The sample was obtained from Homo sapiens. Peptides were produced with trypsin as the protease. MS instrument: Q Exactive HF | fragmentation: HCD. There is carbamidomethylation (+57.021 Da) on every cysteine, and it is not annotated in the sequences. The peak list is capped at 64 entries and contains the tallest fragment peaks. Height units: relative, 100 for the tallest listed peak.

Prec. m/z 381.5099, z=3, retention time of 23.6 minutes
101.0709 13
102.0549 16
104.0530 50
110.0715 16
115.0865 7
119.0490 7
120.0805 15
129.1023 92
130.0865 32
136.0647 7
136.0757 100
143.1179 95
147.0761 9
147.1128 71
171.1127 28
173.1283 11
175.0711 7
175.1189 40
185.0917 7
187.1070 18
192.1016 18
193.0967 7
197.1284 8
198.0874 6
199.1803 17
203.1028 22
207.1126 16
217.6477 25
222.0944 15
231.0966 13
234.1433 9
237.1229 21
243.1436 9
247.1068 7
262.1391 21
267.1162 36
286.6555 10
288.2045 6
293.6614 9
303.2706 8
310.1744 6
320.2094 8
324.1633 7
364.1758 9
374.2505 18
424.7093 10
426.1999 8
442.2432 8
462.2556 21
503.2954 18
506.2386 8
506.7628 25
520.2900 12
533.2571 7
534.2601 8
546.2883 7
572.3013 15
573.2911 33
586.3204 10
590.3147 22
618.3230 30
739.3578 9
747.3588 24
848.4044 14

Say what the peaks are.
147.1128 y1 +K; 374.2505 y3 +AR; 503.2954 y4 +E; 618.3230 y5 +D; 747.3588 y6 +E; 848.4044 y7 +T; 424.7093 y7^2; 506.2386 y8^2 +Y; 129.1023 y1-18; 130.0865 y1-17; 243.1436 y4-18^2; 267.1162 a2; 102.0549 imm. E; 104.0530 imm. M; 136.0757 imm. Y

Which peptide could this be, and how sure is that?
MYTEDEARK (very high)

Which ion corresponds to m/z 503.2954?
The signal at m/z 503.2954 is annotated y4: the last 4 residues (EARK), charge 1+.

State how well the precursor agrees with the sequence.
Compared with the calculated m/z (381.5097), the error amounts to +0.4 ppm.

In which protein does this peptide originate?
Acylphosphatase-2 (ACYP2, P14621), residues 25 to 33.